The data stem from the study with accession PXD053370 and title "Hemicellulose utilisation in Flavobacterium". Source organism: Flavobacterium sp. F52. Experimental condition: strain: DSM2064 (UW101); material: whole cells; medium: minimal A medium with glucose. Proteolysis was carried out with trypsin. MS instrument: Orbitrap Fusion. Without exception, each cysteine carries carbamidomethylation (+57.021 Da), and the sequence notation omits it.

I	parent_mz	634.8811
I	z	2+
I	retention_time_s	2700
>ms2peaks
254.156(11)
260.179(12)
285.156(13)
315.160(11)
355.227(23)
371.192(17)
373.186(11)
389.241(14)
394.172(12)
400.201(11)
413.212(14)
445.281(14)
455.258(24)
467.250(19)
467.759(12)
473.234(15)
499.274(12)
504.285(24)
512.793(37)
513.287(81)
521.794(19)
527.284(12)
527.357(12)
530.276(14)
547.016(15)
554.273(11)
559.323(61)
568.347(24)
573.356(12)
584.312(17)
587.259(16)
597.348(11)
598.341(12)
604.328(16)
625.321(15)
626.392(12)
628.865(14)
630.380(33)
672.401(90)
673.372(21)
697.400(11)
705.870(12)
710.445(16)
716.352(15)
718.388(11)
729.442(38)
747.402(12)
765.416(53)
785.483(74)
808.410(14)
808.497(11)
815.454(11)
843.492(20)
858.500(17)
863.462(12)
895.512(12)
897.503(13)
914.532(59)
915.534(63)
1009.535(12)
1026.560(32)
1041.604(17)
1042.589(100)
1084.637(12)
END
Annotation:
445.28 y4
559.32 y5 +N
672.40 y6 +L
785.48 y7 +L
914.53 y8 +E
1042.59 y9 +Q
521.79 y9++
355.23 b3 +IIQ
710.45 b6 +ELL
897.50 y8-NH3
512.79 y9-H2O++
513.29 y9-NH3++
467.25 b4-NH3
371.19 int IQE
413.21 int LNNA
455.26 int LLNN
915.53 y8 13C
Best match: IIQELLNNALK - very high, 99%
Modifications: none | Explained intensity: 49% | Backbone bonds with an ion: 6 of 10 | Observed mass: 1267.748 Da